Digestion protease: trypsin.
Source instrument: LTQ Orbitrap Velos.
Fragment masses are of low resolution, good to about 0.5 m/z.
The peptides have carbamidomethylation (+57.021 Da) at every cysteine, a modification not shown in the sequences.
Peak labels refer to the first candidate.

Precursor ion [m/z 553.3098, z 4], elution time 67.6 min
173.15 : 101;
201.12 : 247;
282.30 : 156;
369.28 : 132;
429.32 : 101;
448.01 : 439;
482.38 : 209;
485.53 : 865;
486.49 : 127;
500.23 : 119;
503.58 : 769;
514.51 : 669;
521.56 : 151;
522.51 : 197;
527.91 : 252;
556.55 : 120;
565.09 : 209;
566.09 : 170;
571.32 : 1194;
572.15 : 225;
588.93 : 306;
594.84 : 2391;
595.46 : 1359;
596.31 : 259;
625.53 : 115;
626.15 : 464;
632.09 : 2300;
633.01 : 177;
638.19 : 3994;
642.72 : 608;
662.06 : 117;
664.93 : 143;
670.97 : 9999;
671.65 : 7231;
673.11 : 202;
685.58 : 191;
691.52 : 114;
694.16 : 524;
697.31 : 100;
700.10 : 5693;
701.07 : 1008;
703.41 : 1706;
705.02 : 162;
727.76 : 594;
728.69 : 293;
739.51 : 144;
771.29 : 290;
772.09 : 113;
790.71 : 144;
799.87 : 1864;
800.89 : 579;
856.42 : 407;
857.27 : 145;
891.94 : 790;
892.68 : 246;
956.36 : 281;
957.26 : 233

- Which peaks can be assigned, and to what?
  y13++ at 727.76, y13+++ at 485.53, y14+++ +S at 514.51, y15++ +G at 799.87, y16+++ +L at 571.32, y17+++ +A at 594.84, b2 +LS at 201.12, b5-H2O at 482.38, b6-H2O at 595.46, y18-H2O+++ or y18-NH3+++ at 632.09, y12++ or b14++ at 670.97, b6-H2O M+1 at 596.31

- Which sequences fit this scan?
  LSVEALGSLGGDLKGKYYALR (confidence 0.99)